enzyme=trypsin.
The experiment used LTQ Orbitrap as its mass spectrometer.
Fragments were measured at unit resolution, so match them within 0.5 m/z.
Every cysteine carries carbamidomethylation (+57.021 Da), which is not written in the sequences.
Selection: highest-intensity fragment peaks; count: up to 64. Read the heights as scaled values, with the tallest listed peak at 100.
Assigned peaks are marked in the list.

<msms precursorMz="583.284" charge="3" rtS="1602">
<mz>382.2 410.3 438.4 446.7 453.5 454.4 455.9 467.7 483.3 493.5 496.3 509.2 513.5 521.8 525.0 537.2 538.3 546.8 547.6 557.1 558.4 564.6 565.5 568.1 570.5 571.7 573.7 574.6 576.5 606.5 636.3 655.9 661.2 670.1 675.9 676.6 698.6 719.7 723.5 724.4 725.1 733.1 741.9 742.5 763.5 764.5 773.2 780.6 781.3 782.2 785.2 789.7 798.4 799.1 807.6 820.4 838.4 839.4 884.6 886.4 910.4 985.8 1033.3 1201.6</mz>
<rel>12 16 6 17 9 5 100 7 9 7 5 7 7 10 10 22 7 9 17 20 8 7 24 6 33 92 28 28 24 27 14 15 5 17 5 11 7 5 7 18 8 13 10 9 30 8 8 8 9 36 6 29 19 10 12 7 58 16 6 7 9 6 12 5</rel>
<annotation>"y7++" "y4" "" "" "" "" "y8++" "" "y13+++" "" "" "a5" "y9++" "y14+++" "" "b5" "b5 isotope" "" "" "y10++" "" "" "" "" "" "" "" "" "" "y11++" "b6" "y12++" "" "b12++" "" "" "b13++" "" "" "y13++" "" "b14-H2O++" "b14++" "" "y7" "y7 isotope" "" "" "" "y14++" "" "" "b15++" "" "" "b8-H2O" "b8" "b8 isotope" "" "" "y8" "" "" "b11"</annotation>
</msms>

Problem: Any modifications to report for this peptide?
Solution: Yes, this peptide carries a heavy SILAC label on K16.

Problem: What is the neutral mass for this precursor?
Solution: First m/z − 1.00728, then × 3: 1746.830 Da.

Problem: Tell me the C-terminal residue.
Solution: Lysine, i.e. K.

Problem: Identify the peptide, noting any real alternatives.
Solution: GQDHVVSDFSEHGSLK[Label:13C(6)] (99%)

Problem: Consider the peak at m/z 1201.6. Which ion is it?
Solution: At m/z 1201.6 the ion is b11, which denotes the first 11 residues (GQDHVVSDFSE), charge 1+.

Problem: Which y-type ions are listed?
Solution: y4, y7, y8, y9, y10, y11, y12, y13 and y14.